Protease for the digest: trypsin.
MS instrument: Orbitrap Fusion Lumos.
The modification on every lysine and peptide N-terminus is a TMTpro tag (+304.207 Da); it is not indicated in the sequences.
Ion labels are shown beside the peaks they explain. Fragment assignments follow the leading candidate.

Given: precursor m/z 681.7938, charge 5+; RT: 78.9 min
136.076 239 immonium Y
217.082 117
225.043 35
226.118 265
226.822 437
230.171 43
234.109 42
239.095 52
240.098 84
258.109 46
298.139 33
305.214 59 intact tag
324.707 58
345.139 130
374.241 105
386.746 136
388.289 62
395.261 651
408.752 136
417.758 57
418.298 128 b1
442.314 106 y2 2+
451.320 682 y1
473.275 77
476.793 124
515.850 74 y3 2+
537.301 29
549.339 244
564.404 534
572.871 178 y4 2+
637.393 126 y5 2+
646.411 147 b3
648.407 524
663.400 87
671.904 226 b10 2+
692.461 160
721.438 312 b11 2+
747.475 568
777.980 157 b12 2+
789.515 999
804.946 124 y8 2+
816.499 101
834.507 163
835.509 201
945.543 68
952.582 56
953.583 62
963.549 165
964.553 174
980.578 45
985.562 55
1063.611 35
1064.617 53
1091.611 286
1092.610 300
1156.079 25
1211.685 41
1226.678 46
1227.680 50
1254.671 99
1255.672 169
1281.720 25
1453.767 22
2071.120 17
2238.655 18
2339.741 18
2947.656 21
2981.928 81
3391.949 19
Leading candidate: LLDTRPAIGTVLNQGDYENFKK (confidence 99%)
Modified residues: only the fixed ones | Chemical formula: C135[13C]21H253N33[15N]6O44 | Precursor mass error: +1.2 ppm | Intensity explained: 24% | Bond coverage: 11 of 21 | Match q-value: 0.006 | Precursor neutral mass: 3403.933 Da
Probably mixed in: LMVVSEQYPQLK (3+, m/z 681.73): b2 549.339, y2 564.404, b3 648.407, y3 692.461, b4 747.475, y4 789.515, b5 834.507, y5 952.582, b6 963.549, b7 1091.611, b8 1254.671